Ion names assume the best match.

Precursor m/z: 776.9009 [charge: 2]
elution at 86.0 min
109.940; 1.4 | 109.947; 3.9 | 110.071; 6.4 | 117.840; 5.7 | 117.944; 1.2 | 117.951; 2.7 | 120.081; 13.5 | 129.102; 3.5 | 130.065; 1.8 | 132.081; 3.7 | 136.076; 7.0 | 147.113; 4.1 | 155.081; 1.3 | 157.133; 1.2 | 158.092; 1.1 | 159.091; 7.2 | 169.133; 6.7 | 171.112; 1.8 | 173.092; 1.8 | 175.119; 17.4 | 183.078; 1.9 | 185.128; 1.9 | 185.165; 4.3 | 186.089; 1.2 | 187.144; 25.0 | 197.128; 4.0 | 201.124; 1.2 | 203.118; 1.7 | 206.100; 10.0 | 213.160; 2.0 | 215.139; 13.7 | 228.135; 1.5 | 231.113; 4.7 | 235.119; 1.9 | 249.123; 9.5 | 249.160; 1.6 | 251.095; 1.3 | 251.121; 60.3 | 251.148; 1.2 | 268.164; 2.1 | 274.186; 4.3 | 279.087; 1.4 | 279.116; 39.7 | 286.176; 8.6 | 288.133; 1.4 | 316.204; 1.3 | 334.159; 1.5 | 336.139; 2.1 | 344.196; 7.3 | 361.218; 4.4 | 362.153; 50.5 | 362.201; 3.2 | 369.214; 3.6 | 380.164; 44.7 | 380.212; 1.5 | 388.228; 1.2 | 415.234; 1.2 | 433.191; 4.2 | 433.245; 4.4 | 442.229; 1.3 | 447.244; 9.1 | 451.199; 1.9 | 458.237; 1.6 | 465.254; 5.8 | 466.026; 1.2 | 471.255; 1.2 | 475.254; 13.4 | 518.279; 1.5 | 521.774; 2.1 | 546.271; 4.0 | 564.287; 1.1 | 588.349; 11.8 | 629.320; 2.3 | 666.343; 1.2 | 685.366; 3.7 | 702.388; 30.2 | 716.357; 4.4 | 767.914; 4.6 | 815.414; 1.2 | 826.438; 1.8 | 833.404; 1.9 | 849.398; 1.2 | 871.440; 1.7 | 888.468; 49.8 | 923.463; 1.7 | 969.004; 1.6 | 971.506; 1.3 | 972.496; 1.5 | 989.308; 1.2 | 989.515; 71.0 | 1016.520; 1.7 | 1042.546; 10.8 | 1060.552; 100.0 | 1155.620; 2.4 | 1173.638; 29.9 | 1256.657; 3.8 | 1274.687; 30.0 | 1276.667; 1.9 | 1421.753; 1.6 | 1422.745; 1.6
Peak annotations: {"175.119": "y1 +R", "274.186": "y2 +V", "361.218": "y3 +S", "588.349": "y5 +IN", "702.388": "y6 +N", "888.468": "y7 +W", "989.515": "y8 +T", "1060.552": "y9 +A", "1173.638": "y10 +I", "1274.687": "y11 +T", "1421.753": "y12 +F", "279.116": "b2 +MF", "380.164": "b3 +T", "564.287": "b5 +IA", "158.092": "y1-NH3", "344.196": "y3-NH3", "458.237": "y4-NH3", "685.366": "y6-NH3", "871.440": "y7-NH3", "971.506": "y8-H2O", "972.496": "y8-NH3", "1042.546": "y9-H2O", "521.774": "y9-H2O++", "1155.620": "y10-H2O", "362.153": "b3-H2O", "546.271": "b5-H2O", "833.404": "b7-H2O", "251.121": "a2", "155.081": "internal AT-H2O", "157.133": "internal IA-CO", "173.092": "internal AT", "185.128": "internal IA", "187.144": "internal TI-CO", "197.128": "internal TI-H2O", "215.139": "internal TI", "228.135": "internal NI", "231.113": "internal FT-H2O", "249.123": "internal FT", "268.164": "internal TIA-H2O", "286.176": "internal TIA", "288.133": "internal TW", "433.245": "internal FTIA", "120.081": "immonium F", "159.091": "immonium W", "1422.745": "y12 13C"}
Sequence: MFTIATWNINSVR (confident)
Chemical formula: C70H109N19O19S
Calculated monoisotopic mass: 1551.7868 Da
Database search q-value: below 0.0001
Source protein: Exodeoxyribonuclease III Xth (Pden_2372, A1B4L8)
Protein positions: 1-13
Taxon: Paracoccus denitrificans
Neutral mass: 1551.787 Da
Stretches of unproven order: I9-N10

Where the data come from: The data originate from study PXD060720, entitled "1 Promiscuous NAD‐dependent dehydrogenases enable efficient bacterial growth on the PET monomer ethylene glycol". The material is from Paracoccus denitrificans SD1. Sample details: material: cells. The peptides come from proteins digested with trypsin. Measured on Orbitrap Exploris 480 (HCD).